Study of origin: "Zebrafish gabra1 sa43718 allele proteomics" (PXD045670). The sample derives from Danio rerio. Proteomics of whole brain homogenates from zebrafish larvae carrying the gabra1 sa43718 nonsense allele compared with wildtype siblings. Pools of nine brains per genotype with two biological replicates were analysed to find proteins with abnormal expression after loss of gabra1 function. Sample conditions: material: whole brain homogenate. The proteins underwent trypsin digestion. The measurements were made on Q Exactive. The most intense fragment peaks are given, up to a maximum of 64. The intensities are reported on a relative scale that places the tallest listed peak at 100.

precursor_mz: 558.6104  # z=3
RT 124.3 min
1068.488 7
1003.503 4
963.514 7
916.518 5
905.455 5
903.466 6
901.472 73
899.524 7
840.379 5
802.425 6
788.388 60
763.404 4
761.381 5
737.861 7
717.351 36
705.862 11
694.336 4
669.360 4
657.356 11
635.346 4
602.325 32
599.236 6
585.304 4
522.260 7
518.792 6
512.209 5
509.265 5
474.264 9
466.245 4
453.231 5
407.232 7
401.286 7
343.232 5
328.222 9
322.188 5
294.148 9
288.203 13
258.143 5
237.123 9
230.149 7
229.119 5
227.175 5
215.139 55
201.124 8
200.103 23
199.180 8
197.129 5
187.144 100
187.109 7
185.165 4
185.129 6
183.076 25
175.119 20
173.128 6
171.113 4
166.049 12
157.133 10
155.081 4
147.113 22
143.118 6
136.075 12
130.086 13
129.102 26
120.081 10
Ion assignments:
147.113 → y1+
294.148 → y2+
407.232 → y3+
522.260 → y4+
635.346 → y5+
763.404 → y6+
963.514 → y8+
694.336 → y12++
737.861 → y13++
200.103 → b2+
129.102 → y1-H2O+
130.086 → y1-NH3+
230.149 → y2-CH4SO+
343.232 → y3-CH4SO+
899.524 → y8-CH4SO+
705.862 → y13-CH4SO++
183.076 → b2-NH3+
Best hit: AQSDATHSIQIDLM[+15.9949]K (confidence 99%)
Backbone bonds with an ion: 9 of 14
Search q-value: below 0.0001
Protein: Apolipoprotein Bb, tandem duplicate 1 isoform X1 (apobb.1, A0A8M2B7H0)
Residues: 1047-1061